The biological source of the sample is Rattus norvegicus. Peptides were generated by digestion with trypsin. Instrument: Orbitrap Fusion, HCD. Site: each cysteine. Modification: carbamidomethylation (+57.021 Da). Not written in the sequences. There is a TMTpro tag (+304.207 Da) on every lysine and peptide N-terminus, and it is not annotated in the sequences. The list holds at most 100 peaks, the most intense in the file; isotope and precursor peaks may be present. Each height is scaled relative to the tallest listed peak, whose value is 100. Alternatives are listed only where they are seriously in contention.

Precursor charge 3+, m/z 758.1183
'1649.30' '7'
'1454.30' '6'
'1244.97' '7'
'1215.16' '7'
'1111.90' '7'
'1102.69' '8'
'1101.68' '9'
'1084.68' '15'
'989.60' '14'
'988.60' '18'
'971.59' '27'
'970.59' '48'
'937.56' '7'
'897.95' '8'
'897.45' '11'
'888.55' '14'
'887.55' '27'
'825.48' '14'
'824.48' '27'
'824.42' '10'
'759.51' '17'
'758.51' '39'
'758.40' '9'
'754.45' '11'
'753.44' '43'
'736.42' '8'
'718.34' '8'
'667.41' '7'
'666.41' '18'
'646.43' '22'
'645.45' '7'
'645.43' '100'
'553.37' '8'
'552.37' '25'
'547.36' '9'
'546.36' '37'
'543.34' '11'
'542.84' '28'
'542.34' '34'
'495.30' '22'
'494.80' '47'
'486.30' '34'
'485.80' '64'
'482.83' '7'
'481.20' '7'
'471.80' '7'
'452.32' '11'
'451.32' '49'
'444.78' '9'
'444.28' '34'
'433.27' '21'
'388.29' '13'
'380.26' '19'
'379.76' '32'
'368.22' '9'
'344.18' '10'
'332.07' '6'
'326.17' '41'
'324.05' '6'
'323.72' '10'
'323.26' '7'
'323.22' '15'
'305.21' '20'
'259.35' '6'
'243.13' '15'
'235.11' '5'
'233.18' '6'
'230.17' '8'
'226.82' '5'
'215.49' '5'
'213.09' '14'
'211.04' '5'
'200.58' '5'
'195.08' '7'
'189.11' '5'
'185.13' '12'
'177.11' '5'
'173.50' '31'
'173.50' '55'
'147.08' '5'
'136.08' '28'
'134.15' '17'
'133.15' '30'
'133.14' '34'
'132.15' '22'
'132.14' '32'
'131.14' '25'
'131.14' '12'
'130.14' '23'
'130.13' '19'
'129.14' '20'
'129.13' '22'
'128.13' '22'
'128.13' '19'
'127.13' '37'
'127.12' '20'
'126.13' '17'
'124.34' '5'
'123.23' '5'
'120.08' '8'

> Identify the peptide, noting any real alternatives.
QLVLETLYALASNTK, very strong, 99%

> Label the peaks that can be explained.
{"126.13": "reporter ion", "127.12": "reporter ion", "127.13": "reporter ion", "128.13": "reporter ion", "128.13": "reporter ion", "129.13": "reporter ion", "129.14": "reporter ion", "130.13": "reporter ion", "130.14": "reporter ion", "131.14": "reporter ion", "131.14": "reporter ion", "132.14": "reporter ion", "132.15": "reporter ion", "133.14": "reporter ion", "133.15": "reporter ion", "134.15": "reporter ion", "136.08": "imm. Y", "185.13": "AL internal", "235.11": "YA internal", "243.13": "LE internal", "305.21": "tag ion", "326.17": "LET-H2O internal", "344.18": "LET internal", "368.22": "y4-H2O^2", "433.27": "b1", "451.32": "y1", "452.32": "y1 iso1", "546.36": "b2", "547.36": "b2 iso1", "552.37": "y2", "553.37": "y2 iso1", "645.43": "b3", "646.43": "b3 iso1", "666.41": "y3", "667.41": "y3 iso1", "736.42": "y4-NH3", "753.44": "y4", "754.45": "y4 iso1", "824.48": "y5", "825.48": "y5 iso1", "887.55": "b5", "888.55": "b5 iso1", "937.56": "y6", "970.59": "b6-H2O", "971.59": "b6-H2O iso1", "988.60": "b6", "989.60": "b6 iso1", "1101.68": "b7", "1102.69": "b7 iso1"}

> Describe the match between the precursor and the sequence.
The calculated m/z is 758.1185, so the error is -0.2 ppm.

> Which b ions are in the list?
b1, b2, b3, b5, b6 and b7.

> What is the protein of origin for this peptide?
DnaJ heat shock protein family (Hsp40) member C13 (Dnajc13, A0A8I6AFJ7), residues 1839 to 1853.

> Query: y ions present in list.
y1, y2, y3, y4, y5 and y6.